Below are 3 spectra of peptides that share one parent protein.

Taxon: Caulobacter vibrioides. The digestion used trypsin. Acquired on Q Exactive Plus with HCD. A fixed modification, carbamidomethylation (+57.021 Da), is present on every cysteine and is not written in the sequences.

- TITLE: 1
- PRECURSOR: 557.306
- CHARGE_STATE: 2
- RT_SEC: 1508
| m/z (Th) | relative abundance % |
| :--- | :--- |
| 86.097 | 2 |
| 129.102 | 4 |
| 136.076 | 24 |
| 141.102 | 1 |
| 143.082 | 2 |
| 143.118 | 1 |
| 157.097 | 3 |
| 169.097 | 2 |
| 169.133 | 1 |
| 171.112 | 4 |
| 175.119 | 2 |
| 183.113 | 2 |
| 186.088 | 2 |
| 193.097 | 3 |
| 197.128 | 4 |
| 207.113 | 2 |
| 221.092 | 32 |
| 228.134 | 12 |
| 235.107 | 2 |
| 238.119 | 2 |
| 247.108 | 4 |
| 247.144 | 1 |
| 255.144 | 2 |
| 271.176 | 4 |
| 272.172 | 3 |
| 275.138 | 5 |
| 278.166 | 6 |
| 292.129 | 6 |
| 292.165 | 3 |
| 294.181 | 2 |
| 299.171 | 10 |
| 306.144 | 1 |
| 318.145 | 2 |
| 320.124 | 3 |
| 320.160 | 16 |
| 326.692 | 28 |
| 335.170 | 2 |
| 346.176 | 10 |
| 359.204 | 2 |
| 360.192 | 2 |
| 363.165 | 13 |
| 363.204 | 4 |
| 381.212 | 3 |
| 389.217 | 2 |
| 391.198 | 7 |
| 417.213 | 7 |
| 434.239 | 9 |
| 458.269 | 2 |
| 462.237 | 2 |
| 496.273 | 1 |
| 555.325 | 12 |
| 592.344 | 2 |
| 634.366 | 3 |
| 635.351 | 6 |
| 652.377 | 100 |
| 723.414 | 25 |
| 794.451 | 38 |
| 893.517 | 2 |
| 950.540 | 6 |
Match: YGVAAPPVSPR
Estimated probability: 0.99
Also possible: none in contention
Peaks accounted for: 652.377 y6, 794.451 y8, 221.092 b2, 326.692 y6²⁺, 723.414 y7, 136.076 imm(Y), 320.160 b3, 228.134 internal GVA, 555.325 y5, 299.171 internal GVAA, 434.239 a5, 391.198 b4, 635.351 y6-NH3, 278.166 y5²⁺, 950.540 y10, 197.128 internal PV, 363.204 a4, 171.112 internal VA, 129.102 internal GV-CO, 193.097 a2, 292.165 a3, 272.172 y2, 381.212 internal PPVS, 634.366 y6-H2O, 157.097 internal GV, 462.237 b5, 359.204 y3, 175.119 y1, 893.517 y9, 294.181 internal PPV, 169.097 internal AP, 255.144 y2-NH3, 143.082 internal AA, 389.217 y8-NH3²⁺, 458.269 y4, 143.118 internal VA-CO, 141.102 internal AP-CO, 169.133 internal PV-CO

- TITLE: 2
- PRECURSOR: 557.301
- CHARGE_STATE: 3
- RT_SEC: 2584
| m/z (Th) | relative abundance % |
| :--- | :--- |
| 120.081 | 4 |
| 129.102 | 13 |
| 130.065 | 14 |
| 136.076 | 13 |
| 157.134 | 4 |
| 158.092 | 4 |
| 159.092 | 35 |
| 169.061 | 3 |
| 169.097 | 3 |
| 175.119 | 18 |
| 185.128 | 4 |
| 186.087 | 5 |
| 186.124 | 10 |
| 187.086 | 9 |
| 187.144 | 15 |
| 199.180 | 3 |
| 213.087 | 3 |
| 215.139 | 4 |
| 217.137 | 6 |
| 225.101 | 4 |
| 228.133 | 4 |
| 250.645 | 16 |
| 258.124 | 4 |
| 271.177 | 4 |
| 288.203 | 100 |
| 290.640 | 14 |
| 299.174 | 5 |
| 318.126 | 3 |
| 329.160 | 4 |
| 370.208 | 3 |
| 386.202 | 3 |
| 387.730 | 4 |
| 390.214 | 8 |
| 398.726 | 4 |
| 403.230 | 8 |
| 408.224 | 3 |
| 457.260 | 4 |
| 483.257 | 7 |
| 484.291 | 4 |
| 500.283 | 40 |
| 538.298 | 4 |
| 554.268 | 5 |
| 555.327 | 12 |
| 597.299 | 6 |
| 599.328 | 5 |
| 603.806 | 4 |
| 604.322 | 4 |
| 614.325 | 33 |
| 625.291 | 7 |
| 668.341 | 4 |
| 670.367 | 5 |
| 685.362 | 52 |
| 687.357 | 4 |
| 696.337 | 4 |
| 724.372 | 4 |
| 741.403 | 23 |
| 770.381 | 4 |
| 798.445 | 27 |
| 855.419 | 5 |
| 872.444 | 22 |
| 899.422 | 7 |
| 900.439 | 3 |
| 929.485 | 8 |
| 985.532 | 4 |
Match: GKVQAAWMLANPDLR
Estimated probability: 0.98
Also possible: none in contention
Peaks accounted for: 288.203 y2, 685.362 y6, 500.283 y4, 159.092 imm(W), 614.325 y5, 798.445 y7, 741.403 b7, 872.444 b8, 175.119 y1, 250.645 y4²⁺, 555.327 b6, 186.124 b2, 929.485 y8, 403.230 y3, 483.257 y4-NH3, 597.299 y5-NH3, 299.174 internal VQA, 186.087 internal AN, 855.419 b8-NH3, 157.134 internal LA-CO, 271.177 y2-NH3, 484.291 b5, 985.532 b9, 724.372 b7-NH3, 329.160 internal AAW, 158.092 y1-NH3, 228.133 internal VQ, 538.298 b6-NH3, 258.124 internal AW, 668.341 y6-NH3, 185.128 internal LA, 370.208 internal VQAA, 386.202 y3-NH3, 169.097 b2-NH3, 318.126 internal WM, 213.087 internal PD

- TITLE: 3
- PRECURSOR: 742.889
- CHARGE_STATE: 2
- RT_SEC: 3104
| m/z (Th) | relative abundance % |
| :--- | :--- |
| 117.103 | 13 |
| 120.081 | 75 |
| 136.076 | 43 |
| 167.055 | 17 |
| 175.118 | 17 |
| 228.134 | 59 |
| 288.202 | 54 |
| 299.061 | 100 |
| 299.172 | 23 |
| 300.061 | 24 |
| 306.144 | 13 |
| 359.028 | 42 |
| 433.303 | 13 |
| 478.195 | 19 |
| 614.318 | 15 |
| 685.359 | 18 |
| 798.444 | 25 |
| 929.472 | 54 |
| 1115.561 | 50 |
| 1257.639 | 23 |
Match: VQAAWMLANPDLR
Estimated probability: 0.99
Also possible: none in contention
Peaks accounted for: 228.134 b2, 288.202 y2, 1115.561 y9, 798.444 y7, 299.172 b3, 1257.639 y11, 685.359 y6, 175.118 y1, 614.318 y5

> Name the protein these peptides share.
Lysophospholipase L2 (CCNA_01808, A0A0H3C897).

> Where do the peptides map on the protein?
YGVAAPPVSPR (64-74), GKVQAAWMLANPDLR (239-253), VQAAWMLANPDLR (241-253).

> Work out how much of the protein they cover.
26 of 358 residues covered (7%).